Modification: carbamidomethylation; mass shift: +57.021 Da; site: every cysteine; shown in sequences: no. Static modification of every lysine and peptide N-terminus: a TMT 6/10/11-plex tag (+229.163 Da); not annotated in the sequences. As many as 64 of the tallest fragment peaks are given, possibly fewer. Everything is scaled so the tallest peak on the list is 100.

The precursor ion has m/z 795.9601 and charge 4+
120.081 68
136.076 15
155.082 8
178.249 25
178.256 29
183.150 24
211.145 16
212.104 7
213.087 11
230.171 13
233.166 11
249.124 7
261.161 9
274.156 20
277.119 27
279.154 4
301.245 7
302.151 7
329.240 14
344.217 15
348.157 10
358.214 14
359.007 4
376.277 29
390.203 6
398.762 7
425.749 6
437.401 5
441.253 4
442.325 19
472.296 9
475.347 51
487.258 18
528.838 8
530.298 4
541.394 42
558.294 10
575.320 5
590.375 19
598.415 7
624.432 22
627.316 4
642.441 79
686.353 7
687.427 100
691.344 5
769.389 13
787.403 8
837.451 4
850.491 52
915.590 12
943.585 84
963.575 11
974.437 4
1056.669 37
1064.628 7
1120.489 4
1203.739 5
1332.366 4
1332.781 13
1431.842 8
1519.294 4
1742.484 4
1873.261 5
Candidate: VIVTPGFLFEVPIFEAQTIYPDVK
Probability correct: 0.99
Modifications: only the fixed ones
Molecular formula: C149[13C]8H240N28[15N]2O39
Share of listed intensity explained: 83%
Bonds covered: 16 of 23
Protein match: Basic membrane lipoprotein (Dhaf_2259, B8FSS9)
Protein's organism: Desulfitobacterium hafniense
Residues the ladder does not order: P5-F7, P12-Q17
Peak labels: 376.277 = y1; 475.347 = y2; 590.375 = y3; 687.427 = y4; 344.217 = y4++; 850.491 = y5; 425.749 = y5++; 963.575 = y6; 1064.628 = y7; 329.240 = b1; 442.325 = b2; 541.394 = b3; 642.441 = b4; 943.585 = b7; 1056.669 = b8; 1203.739 = b9; 1332.781 = b10; 1431.842 = b11; 624.432 = b4-H2O; 301.245 = a1; 915.590 = a7; 155.082 = PG internal; 183.150 = PI-CO internal; 211.145 = PI internal; 213.087 = PD internal; 233.166 = FL-CO internal; 249.124 = FE-CO internal; 261.161 = FL internal; 277.119 = FE internal; 302.151 = PGF internal; 348.157 = FEA internal; 358.214 = PIF internal; 390.203 = LFE internal; 487.258 = PIFE internal; 558.294 = PIFEA internal; 686.353 = PIFEAQ internal; 691.344 = PGFLFE internal; 120.081 = immonium F; 136.076 = immonium Y; 230.171 = tag ion

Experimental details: Sample origin: Desulfitobacterium hafniense DCB-2. Sample details: strain: DCB-2; material: cells; extract: OFF-Gel peptide fraction; fraction: 01. The digestion used trypsin. Fragmentation was carried out by HCD, with Orbitrap Fusion Lumos as the instrument.